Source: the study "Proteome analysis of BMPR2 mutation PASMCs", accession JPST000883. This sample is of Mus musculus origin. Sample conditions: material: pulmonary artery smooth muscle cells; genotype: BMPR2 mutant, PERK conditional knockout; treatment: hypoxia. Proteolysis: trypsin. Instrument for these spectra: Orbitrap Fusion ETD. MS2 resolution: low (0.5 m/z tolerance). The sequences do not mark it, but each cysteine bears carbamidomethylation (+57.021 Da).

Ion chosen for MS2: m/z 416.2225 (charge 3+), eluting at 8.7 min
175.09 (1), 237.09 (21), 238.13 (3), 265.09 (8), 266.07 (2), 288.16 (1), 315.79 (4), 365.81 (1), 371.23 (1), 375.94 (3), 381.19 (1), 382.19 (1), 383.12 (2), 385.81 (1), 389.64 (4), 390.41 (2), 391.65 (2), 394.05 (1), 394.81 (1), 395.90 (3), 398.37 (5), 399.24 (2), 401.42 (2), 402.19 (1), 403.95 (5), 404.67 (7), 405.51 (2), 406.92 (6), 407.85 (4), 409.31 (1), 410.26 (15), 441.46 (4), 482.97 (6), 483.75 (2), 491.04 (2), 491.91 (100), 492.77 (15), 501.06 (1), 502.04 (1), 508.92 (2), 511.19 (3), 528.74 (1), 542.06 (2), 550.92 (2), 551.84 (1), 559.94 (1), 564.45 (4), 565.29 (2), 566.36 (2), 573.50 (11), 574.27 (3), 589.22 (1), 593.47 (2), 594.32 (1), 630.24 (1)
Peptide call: TYTVRNEHVK - almost certain
Modified residues: none
Monoisotopic mass: 1245.6466 Da
Cleavages seen: 4 of 9
Protein: Amine oxidase [flavin-containing] A (Maoa, Q64133)
Location: 52-61
Protein's organism: Mus musculus
Residues whose order the peaks leave open: V4-V9
Ion assignments:
441.46  y7++
491.91  y8++ +T
573.50  y9++ +Y
265.09  b2 +TY
550.92  b9++
237.09  a2
410.26  precursor-H2O+++